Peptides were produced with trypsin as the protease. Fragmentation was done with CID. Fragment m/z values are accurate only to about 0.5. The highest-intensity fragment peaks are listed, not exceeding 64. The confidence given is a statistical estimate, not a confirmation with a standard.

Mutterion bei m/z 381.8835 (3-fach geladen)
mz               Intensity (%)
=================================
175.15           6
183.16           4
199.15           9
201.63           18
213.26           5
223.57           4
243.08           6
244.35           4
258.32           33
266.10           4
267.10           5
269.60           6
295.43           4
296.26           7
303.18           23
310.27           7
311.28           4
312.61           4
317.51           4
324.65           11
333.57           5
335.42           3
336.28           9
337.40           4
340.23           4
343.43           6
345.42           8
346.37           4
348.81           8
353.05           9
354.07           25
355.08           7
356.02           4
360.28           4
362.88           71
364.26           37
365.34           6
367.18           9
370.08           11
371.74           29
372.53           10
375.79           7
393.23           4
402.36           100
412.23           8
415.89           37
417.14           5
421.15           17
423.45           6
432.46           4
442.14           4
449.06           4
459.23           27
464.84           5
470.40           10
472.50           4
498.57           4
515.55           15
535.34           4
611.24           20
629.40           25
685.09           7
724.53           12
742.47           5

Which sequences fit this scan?
EALSDLIVQR [almost certain]

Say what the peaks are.
m/z 402.36: y3
m/z 362.88: b7-H2O++
m/z 415.89: y7++
m/z 258.32: y4++ or b5++
m/z 371.74: b7++
m/z 629.40: b6
m/z 303.18: y2
m/z 421.15: b8++
m/z 515.55: y4
m/z 724.53: b7-H2O
m/z 296.26: b3-H2O
m/z 175.15: y1
m/z 742.47: b7
m/z 472.50: y8++
m/z 183.16: b2-H2O

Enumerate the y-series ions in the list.
y1, y2, y3, y4, y7 and y8.

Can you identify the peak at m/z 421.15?
m/z 421.15 corresponds to b8++, i.e. the first 8 residues (EALSDLIV), charge 2+.